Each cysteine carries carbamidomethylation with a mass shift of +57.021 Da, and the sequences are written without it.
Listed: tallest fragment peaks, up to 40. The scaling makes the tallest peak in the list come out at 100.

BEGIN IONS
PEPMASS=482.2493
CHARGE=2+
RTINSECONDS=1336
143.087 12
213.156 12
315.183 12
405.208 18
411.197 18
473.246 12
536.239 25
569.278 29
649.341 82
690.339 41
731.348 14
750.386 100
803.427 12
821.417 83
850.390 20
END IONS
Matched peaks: 405.208: y3 +TER; 649.341: y5 +LM; 750.386: y6 +T; 821.417: y7 +A; 473.246: parent-H2O²⁺
Peptide call: AAATLMTER
Probability correct: 0.99
Formula: C39H70N12O14S; Explained intensity: 60%; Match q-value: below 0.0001; Species: Mus musculus; Precursor neutral mass: 962.484 Da

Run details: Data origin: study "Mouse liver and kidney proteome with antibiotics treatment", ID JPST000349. The sample originates from Mus musculus. Conditions of this sample: material: kidney. The proteins had been digested by trypsin. Run on TripleTOF 5600.